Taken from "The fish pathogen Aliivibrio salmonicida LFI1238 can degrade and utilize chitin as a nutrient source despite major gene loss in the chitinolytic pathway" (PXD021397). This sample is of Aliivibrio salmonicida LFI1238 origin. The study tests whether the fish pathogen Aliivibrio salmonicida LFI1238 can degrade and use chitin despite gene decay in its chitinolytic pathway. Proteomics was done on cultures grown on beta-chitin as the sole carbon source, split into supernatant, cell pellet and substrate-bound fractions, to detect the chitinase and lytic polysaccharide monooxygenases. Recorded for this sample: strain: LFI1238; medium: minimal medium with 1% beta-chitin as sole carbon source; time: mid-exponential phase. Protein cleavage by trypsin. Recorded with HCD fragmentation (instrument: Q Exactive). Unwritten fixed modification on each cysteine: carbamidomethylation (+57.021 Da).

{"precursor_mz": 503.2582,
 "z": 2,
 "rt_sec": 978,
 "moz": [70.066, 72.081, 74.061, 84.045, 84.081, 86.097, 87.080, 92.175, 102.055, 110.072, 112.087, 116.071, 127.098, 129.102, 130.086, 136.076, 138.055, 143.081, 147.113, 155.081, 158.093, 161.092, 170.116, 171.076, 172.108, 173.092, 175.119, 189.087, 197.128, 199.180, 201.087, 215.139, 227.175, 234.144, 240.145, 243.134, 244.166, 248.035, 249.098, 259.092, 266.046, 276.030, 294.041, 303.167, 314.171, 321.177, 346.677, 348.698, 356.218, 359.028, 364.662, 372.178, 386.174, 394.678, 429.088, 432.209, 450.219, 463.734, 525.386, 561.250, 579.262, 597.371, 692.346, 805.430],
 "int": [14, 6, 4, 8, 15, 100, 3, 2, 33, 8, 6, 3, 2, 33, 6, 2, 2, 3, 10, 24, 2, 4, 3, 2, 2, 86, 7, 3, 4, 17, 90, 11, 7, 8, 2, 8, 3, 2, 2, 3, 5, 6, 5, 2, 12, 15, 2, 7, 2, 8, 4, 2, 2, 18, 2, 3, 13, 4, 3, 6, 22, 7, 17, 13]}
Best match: AELLEESSK (confidence 99%)
Modifications: none | Theoretical neutral mass: 1004.5026 Da | Precursor error: -0.8 ppm | Matched intensity: 74% | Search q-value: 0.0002 | Precursor neutral mass: 1004.502 Da
Peak identities: 84.045 is E-H2O immonium | 84.081 is K-NH3 immonium | 86.097 is L/I immonium | 102.055 is E immonium | 129.102 is y1-H2O | 130.086 is y1-NH3 | 147.113 is y1 | 173.092 is a2 | 199.180 is int. LL-CO | 201.087 is b2 | 215.139 is int. EL-CO | 227.175 is int. LL | 234.144 is y2 | 243.134 is int. EL | 259.092 is int. EE | 303.167 is y3-H2O | 314.171 is b3 | 321.177 is y3 | 346.677 is y6²⁺ | 356.218 is int. ELL | 372.178 is int. LEE | 432.209 is y4-H2O | 450.219 is y4 | 561.250 is y5-H2O | 579.262 is y5 | 692.346 is y6 | 805.430 is y7